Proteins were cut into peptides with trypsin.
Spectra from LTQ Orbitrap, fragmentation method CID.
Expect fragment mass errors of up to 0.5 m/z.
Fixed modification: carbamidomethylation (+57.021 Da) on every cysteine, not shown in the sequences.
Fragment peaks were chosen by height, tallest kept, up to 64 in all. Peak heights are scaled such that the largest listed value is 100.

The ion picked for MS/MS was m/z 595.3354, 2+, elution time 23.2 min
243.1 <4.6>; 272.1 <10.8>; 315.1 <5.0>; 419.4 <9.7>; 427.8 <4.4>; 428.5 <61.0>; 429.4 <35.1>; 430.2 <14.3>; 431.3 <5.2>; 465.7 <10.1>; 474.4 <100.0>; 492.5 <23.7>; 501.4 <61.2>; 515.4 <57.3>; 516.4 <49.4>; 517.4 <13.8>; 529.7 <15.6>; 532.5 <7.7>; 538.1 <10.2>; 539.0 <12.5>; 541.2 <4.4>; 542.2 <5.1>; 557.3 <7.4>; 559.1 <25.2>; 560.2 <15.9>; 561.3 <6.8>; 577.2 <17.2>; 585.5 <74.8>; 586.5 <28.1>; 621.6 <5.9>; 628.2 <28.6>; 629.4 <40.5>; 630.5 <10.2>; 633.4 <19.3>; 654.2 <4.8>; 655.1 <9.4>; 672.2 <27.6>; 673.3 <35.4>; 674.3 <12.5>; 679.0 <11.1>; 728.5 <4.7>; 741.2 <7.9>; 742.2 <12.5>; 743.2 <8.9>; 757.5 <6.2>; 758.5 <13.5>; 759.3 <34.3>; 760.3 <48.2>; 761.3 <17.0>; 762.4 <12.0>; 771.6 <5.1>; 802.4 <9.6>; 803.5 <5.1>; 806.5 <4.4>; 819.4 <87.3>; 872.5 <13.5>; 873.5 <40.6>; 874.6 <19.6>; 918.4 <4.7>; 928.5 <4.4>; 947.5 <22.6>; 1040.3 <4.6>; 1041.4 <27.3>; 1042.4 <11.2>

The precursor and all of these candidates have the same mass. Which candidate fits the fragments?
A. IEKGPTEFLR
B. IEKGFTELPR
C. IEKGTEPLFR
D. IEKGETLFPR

Answer: D
How many b and y ions does each candidate match? 7 for A, 9 for B, 9 for C and 14 for D.

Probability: 0.99
Matched peaks: y8^2+ (474.4); y7 (819.4); b4 (428.5); y8 (947.5); y5 (633.4); y9^2+ (539.0); y2 (272.1); y3 (419.4); y7-NH3 (802.4); y4 (532.5); b5 (557.3); b7 (771.6); y7-NH3 13C (803.5); b8 (918.4); b2 (243.1)